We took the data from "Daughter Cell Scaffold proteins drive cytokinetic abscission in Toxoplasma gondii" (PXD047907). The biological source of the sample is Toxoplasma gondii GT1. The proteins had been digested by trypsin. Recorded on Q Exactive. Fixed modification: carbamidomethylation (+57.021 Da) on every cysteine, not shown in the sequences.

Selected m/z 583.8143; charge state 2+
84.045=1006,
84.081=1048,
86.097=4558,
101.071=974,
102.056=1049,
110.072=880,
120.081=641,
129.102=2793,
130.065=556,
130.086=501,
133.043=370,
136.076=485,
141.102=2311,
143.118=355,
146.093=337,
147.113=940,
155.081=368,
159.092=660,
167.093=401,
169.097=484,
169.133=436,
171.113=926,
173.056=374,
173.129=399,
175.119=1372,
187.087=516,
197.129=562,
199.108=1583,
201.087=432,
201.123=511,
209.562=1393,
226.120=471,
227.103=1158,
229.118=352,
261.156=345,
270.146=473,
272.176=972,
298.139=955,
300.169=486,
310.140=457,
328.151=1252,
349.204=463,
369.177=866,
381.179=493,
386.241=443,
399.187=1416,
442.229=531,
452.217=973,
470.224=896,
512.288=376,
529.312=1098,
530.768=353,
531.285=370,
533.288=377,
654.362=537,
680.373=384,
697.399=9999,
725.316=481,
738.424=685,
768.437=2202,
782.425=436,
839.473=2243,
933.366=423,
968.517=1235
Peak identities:
- 84.045: E-18 immonium
- 86.097: L/I immonium
- 102.056: E immonium
- 141.102: int AP-28
- 155.081: int PG
- 169.097: int AP
- 171.113: a(2)
- 173.129: int SL-28
- 175.119: y(1)
- 199.108: b(2)
- 201.087: int EA
- 201.123: int SL
- 226.120: int APG
- 227.103: int PE
- 298.139: int PEA
- 310.140: b(3)-18
- 328.151: b(3)
- 349.204: y(7)^2
- 369.177: int PEAA
- 381.179: b(4)-18
- 399.187: b(4)
- 442.229: a(5)
- 452.217: b(5)-18
- 470.224: b(5)
- 512.288: y(5)-17
- 529.312: y(5)
- 533.288: y(11)^2
- 680.373: y(7)-17
- 697.399: y(7)
- 768.437: y(8)
- 839.473: y(9)
- 968.517: y(10)
Best candidate: TPEAAPAPGSLR (very high)
Monoisotopic mass: 1165.6091 Da
Error: +4.2 ppm
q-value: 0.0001
Taxon: Toxoplasma gondii
Neutral mass: 1165.614 Da
Order not shown by the fragments: P6-A7, P8-L11